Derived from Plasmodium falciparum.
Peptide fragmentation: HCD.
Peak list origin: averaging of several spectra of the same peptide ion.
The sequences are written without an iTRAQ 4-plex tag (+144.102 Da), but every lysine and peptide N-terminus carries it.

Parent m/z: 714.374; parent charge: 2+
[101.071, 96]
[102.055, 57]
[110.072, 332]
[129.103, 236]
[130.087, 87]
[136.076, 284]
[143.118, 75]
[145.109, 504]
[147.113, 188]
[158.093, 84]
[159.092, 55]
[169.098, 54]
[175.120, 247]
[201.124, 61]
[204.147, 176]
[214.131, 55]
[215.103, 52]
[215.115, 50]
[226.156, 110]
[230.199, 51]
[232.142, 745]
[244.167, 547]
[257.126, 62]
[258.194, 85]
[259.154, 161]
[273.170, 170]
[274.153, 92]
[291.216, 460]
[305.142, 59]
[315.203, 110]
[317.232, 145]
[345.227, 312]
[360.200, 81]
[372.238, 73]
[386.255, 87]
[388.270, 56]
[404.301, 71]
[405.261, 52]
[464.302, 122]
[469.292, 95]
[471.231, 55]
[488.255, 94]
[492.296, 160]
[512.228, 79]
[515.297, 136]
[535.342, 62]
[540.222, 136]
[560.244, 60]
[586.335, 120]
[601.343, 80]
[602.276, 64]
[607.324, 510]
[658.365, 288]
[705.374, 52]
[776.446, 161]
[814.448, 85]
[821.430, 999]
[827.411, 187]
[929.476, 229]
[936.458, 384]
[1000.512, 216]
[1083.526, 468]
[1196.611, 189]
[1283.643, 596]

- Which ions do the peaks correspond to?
  y7 (821.43), b1 (232.14), b4 (607.32), intact tag (145.11), y9 (1083.53), y8 (936.46), b2 (345.23), y6 (658.37), imm(Y) (136.08), y1 (175.12), b9 (1196.61), b6 (827.41), a1 (204.15), b3 (492.30), a2 (317.23), a3 (464.30), imm(Q) (101.07), y4 (488.26), y1-NH3 (158.09), y3 (360.20), y5 (601.34), internal QQ (257.13), y4-NH3 (471.23), y2-H2O (214.13), parent-H2O++ (705.37), y2-NH3 (215.12)

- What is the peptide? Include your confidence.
  SIFDYGIQQGR (very strong)

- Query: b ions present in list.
  b1, b2, b3, b4, b6 and b9.

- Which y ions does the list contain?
  y1, y3, y4, y5, y6, y7, y8 and y9.

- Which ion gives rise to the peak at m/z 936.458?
  What appears at m/z 936.458 is y8, namely the last 8 residues (DYGIQQGR), charge 1+.